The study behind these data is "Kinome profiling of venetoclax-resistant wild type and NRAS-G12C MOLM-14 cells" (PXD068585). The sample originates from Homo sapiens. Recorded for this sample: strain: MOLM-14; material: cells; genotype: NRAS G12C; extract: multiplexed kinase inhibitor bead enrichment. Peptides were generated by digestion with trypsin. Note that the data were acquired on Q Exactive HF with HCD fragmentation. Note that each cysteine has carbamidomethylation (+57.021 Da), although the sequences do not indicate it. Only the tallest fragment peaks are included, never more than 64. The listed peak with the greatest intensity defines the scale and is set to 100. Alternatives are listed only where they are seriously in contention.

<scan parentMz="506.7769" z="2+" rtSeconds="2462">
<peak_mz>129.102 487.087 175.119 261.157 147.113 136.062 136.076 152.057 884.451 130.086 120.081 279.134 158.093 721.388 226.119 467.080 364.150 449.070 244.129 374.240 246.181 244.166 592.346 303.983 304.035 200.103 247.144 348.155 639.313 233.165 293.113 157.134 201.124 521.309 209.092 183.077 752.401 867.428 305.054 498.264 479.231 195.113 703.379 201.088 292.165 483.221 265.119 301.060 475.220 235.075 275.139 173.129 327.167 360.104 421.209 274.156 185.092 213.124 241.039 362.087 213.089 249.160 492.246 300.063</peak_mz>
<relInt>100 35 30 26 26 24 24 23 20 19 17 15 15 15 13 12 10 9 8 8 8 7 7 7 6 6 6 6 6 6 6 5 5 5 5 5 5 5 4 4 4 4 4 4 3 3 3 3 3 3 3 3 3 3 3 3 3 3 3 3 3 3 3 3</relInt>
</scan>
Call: KYEAFLNK
How sure: 0.99
Alternatives: -
PTMs: none
Calculated monoisotopic mass: 1011.5389 Da
Mass error: +0.3 ppm
Cleavages seen: 7 of 7
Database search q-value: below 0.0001
Protein: Serine/threonine-protein kinase TBK1 (TBK1, Q9UHD2)
Organism: Homo sapiens
Observed mass: 1011.539 Da
Peak identities: y1 (147.113), y2 (261.157), y3 (374.240), y4 (521.309), y5 (592.346), y6 (721.388), y7 (884.451), b2 (292.165), b3 (421.209), b4 (492.246), b5 (639.313), b6 (752.401), y1-H2O (129.102), y1-NH3 (130.086), y2-NH3 (244.129), y6-H2O (703.379), y7-NH3 (867.428), b2-H2O (274.156), b2-NH3 (275.139), b4-NH3 (475.220), parent-NH3²⁺ (498.264), int(EAF) (348.155), int(YEA) (364.150), immonium F (120.081), immonium Y (136.076)